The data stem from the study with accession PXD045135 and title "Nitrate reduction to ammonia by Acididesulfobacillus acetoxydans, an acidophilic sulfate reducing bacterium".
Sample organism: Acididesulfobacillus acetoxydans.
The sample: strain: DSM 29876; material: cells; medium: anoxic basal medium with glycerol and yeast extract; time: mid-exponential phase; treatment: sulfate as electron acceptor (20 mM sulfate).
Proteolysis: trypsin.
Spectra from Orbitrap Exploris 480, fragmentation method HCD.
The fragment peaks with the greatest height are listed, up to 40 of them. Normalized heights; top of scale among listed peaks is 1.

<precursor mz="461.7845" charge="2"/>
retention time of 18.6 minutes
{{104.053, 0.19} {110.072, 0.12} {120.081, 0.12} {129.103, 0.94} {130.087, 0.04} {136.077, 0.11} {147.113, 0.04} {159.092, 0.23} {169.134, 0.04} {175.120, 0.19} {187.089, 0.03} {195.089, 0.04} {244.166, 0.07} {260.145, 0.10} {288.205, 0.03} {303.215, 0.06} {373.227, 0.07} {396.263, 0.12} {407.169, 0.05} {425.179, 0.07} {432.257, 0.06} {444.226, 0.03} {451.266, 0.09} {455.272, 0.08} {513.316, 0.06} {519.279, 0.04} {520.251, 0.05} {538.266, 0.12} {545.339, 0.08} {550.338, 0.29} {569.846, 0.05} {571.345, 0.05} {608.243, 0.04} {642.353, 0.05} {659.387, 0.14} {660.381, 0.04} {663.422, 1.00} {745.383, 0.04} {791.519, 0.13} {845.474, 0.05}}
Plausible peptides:
1. MKLVYIR, confident
Mods: none
Monoisotopic mass: 921.5470 Da
Bonds covered: 6 of 6
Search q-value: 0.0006
Protein match: Uncharacterized protein (DEACI_1824, A0A8S0WXV8)
Location: 1-7
Order taken from the database: none
Peak assignments: 104.053 [imm. M], 136.077 [imm. Y], 175.120 [y1], 260.145 [b2], 288.205 [y2], 373.227 [b3], 396.263 [y6++], 451.266 [y3], 455.272 [b4-NH3], 550.338 [y4], 663.422 [y5], 791.519 [y6]